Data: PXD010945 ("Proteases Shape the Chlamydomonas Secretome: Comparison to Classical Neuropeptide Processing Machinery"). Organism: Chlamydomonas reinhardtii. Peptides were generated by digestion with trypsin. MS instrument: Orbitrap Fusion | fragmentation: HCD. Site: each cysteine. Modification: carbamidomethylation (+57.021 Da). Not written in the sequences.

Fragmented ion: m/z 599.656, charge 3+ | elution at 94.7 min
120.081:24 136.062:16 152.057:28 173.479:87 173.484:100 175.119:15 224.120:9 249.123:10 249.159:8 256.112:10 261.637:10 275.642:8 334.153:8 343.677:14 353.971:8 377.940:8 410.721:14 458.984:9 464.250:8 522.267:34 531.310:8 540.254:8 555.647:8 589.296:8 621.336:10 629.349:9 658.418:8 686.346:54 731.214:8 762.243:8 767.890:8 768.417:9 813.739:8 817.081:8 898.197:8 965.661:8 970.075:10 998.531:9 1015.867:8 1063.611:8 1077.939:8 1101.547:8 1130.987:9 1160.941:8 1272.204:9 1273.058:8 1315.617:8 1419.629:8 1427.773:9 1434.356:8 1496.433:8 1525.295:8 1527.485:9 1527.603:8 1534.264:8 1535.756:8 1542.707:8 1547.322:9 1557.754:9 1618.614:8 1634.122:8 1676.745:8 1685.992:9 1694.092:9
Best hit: APFPAVATTAALPVEADR, low
Measured neutral mass: 1795.946 Da
Peak labels:
mz,ion
120.081,imm F
175.119,y1
343.677,y6(2+)
589.296,y5
686.346,y6
998.531,b11